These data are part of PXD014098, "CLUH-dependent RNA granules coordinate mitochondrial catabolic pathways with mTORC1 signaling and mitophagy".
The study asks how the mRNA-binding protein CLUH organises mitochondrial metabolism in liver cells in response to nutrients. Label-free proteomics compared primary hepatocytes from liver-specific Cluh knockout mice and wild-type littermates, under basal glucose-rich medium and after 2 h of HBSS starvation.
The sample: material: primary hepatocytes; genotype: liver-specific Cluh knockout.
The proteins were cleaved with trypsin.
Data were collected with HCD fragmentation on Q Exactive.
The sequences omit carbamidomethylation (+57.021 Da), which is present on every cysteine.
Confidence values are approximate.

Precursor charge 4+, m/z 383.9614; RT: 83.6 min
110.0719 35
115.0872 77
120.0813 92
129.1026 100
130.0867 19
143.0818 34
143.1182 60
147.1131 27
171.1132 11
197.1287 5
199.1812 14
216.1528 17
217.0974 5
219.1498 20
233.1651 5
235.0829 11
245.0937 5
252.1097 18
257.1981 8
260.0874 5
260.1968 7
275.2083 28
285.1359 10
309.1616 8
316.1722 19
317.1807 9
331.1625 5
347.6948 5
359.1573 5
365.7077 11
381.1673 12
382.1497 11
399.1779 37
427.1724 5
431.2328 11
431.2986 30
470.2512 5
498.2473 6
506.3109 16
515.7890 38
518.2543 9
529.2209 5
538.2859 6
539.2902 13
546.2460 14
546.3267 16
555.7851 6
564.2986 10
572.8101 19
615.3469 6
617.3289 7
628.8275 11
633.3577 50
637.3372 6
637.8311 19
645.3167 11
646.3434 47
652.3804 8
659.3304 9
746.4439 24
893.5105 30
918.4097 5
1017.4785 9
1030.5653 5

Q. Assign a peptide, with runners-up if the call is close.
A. AAVFNHFISDGVKK (confidence 0.99)

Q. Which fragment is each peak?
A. 147.11 [y(1)] | 275.21 [y(2)] | 431.30 [y(4)] | 216.15 [y(4) 2+] | 546.33 [y(5)] | 633.36 [y(6)] | 317.18 [y(6) 2+] | 746.44 [y(7)] | 893.51 [y(8)] | 1030.57 [y(9)] | 515.79 [y(9) 2+] | 572.81 [y(10) 2+] | 646.34 [y(11) 2+] | 431.23 [y(11) 3+] | 143.08 [b(2)] | 129.10 [y(1)-H2O] | 130.09 [y(1)-NH3] | 257.20 [y(2)-H2O] | 615.35 [y(6)-H2O] | 564.30 [y(10)-NH3 2+] | 637.34 [y(11)-H2O 2+] | 637.83 [y(11)-NH3 2+] | 115.09 [a(2)] | 143.12 [internal AV-CO] | 171.11 [internal AV] | 252.11 [internal NH] | 260.09 [internal SDG] | 285.14 [internal HF] | 359.16 [internal SDGV] | 399.18 [internal FNH] | 498.25 [internal VFNH] | 546.25 [internal FNHF] | 110.07 [imm. H] | 120.08 [imm. F]

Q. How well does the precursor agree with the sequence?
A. By calculation the m/z is 383.9610, which means an error of +1.2 ppm.

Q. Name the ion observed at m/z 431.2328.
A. m/z 431.2328, ion y(11) 3+, the last 11 residues (FNHFISDGVKK), charge 3+.

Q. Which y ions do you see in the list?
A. y1, y2, y4, y5, y6, y7, y8, y9, y10 and y11.

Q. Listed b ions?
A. b2.